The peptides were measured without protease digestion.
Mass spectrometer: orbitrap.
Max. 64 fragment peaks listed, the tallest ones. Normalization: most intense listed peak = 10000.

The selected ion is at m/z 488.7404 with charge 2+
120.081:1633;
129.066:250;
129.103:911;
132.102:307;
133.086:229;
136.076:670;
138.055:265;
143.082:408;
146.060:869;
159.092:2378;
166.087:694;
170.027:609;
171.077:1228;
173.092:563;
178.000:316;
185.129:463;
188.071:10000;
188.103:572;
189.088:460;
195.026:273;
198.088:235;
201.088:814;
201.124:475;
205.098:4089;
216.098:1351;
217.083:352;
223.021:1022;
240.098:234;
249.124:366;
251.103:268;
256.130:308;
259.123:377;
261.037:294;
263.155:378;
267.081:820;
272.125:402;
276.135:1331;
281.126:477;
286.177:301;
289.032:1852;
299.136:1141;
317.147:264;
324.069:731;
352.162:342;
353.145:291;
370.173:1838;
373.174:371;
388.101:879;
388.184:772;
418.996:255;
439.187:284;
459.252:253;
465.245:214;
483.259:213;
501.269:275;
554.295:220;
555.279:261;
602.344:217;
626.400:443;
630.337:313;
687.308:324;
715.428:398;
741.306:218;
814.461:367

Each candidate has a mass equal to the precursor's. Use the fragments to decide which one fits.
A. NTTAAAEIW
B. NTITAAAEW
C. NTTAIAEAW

NTTAIAEAW, labeled C. Ion types: b and y; matched: 4 for A, 3 for B and 6 for C.

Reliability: 99%
Identified fragments:
mz,ion
159.092,imm. W
188.103,a2
198.088,b2-H2O
205.098,y1
216.098,b2
272.125,internal AEA
276.135,y2
286.177,internal TAI
299.136,b3-H2O
317.147,b3
370.173,b4-H2O
388.184,b4
483.259,b5-H2O
501.269,b5
554.295,b6-H2O
555.279,b6-NH3